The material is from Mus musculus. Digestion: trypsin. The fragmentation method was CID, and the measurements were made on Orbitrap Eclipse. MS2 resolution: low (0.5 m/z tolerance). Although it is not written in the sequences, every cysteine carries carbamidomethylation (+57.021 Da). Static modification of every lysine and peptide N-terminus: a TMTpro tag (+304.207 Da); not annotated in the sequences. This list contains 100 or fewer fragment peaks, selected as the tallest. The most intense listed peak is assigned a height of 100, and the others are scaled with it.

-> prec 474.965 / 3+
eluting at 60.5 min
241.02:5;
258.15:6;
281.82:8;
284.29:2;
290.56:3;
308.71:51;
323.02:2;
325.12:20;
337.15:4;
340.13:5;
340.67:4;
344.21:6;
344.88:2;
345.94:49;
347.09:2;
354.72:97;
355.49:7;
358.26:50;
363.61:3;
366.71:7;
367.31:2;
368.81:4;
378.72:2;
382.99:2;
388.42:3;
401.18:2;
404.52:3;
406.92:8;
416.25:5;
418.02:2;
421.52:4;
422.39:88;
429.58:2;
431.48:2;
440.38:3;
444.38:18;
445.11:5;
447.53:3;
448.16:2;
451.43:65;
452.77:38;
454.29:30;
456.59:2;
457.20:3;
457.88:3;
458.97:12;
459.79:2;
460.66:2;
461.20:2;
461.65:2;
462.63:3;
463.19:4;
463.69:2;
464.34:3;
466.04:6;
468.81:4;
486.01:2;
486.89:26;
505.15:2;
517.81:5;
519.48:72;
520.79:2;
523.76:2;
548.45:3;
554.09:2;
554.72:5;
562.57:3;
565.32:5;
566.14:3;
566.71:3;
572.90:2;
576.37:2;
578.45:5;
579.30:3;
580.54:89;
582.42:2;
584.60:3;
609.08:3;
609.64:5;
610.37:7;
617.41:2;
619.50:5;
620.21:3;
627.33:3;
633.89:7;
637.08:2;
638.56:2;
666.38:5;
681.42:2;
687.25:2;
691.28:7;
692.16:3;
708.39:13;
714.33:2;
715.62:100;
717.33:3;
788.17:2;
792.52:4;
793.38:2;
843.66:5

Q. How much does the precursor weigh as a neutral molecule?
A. Subtract 1.00728 from the m/z and multiply the result by 3: 1421.873 Da.

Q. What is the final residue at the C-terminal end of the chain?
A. The residue is lysine (K).

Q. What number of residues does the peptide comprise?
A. Its length is 7 residues.

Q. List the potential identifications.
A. TLPVQEK, 0.95

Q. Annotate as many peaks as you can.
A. b4^2 at 358.26; b5^2 at 422.39; y1 at 451.43; y5^2 at 452.77; b6^2 at 486.89; b2 at 519.48; y2 at 580.54; y3 at 708.39; b4 at 715.62; b5 at 843.66